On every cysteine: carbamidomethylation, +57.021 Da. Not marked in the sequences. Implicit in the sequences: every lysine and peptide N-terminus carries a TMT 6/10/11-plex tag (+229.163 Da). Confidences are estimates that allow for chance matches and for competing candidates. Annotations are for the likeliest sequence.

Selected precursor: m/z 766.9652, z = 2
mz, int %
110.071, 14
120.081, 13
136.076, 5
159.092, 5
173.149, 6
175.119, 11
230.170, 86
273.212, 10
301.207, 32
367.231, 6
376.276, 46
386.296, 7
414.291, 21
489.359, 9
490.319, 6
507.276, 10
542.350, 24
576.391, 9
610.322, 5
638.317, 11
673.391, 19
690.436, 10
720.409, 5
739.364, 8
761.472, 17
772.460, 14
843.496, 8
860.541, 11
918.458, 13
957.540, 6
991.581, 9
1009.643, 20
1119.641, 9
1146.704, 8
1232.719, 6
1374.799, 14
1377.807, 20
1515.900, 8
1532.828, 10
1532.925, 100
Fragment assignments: y1 +K (376.276) | y2 +L (489.359) | y3 +S (576.391) | y4 +N (690.436) | y5 +A (761.472) | y6 +V (860.541) | y7 +M (991.581) | y8 +Q (1119.641) | y9 +I (1232.719) | b1 +A (301.207) | b2 +I (414.291) | b3 +Q (542.350) | b4 +M (673.391) | b5 +V (772.460) | b6 +A (843.496) | b7 +N (957.540) | a1 (273.212) | a2 (386.296) | parent (1532.925) | intact tag (230.170)
Call: AIQMVANSLK
Estimated confidence: 99%
Calculated monoisotopic mass: 1531.9162 Da
Share of listed intensity explained: 69%
Bonds covered: 9 of 9
From protein: RAC-beta serine/threonine-protein kinase (AKT2, P31751)
Location: 102-111
Order not fixed by the main ion series: none

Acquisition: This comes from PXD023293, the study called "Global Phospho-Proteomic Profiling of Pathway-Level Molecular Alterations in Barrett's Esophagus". The sample was taken from Homo sapiens. Recorded for this sample: material: esophageal biopsy; multiplexed: Barrett's esophagus, paired adjacent normal and non-Barrett's control biopsies. Proteins were proteolysed with trypsin. Mass spectrometer used: Q Exactive HF-X. Peaks come from MaxQuant's processed lists, in which most multiply charged fragments are given as 1+.